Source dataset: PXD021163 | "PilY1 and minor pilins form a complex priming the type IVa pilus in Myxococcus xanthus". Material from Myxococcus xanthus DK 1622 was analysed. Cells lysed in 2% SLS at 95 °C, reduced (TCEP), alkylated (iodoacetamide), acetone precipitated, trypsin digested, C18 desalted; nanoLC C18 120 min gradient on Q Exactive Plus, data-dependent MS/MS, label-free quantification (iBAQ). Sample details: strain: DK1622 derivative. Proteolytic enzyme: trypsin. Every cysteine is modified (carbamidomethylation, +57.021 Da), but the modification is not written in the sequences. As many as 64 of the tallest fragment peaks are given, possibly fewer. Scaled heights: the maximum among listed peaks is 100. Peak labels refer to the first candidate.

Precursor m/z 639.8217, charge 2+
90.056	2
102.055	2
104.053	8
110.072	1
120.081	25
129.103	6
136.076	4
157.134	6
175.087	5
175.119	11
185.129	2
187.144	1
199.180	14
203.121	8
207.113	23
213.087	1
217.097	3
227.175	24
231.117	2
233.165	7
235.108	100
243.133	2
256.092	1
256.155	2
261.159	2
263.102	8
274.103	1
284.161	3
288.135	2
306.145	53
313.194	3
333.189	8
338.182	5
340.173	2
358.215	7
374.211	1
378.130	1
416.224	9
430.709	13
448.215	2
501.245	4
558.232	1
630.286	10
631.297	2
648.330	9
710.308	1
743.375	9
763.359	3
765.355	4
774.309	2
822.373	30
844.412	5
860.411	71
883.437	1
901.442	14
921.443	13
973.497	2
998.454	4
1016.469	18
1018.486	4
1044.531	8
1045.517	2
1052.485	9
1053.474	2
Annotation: Imm-F at 120.081, int(AL-CO) at 157.134, y(1) at 175.119, int(AL) at 185.129, a(2) at 207.113, int(PD) at 213.087, b(2)-H2O at 217.097, b(2) at 235.108, int(DAS-H2O) at 256.092, int(DAS) at 274.103, b(3)-H2O at 288.135, b(3) at 306.145, y(3) at 333.189, y(8)++ at 430.709, y(4) at 448.215, y(6) at 648.330, y(7) at 763.359, y(8) at 860.411, y(9) at 973.497, y(10) at 1044.531
Proposed peptide: SFALPDTVDASR, firm
PTMs: none
Elemental formula: C55H87N15O20
Share of listed intensity explained: 56%
Bonds covered: 8 of 11
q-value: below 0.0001
From protein: Heat shock protein, HSP20 family (MXAN_1092, Q1DDC1)
Observed mass: 1277.629 Da
Order not shown by the fragments: S1-F2, T7-V8, A10-S11